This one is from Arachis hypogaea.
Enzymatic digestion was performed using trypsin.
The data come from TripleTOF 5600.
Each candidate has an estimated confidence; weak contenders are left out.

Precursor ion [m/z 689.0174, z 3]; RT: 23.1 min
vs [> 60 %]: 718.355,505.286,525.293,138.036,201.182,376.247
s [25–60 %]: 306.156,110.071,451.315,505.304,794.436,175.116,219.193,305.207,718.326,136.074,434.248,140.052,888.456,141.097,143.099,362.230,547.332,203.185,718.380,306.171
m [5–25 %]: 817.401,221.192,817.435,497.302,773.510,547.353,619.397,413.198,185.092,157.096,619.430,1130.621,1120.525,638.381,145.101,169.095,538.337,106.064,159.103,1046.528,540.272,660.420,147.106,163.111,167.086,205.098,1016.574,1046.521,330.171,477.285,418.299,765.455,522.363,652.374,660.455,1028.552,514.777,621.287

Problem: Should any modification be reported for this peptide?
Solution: Yep: an iTRAQ 8-plex tag on the N-terminus.

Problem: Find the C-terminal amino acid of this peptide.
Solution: Arginine (R)

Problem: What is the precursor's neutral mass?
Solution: 2064.030 Da = 3 × (m/z − 1.00728).

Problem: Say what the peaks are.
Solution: y1 at 175.116; y2 at 306.156; y5 at 621.287; y6 at 718.355; y7 at 817.401; y8 at 888.456; y10 at 1120.525; b1 at 376.247; b2 at 505.286; b5 at 817.435; b7 at 1046.528; a2 at 477.285; int. PSLD at 413.198; tag ion at 305.207

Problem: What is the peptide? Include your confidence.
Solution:
1. [iTRAQ8plex]-AEPSQQTMAVPSLDMR [0.99]

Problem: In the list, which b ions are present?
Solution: b1, b2, b5 and b7.

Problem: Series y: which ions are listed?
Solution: y1, y2, y5, y6, y7, y8 and y10.

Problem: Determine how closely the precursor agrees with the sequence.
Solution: With a calculated m/z of 689.0168, the error comes to +0.8 ppm.

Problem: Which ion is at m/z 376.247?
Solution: Identity of m/z 376.247: b1 - the first residue (A), charge 1+.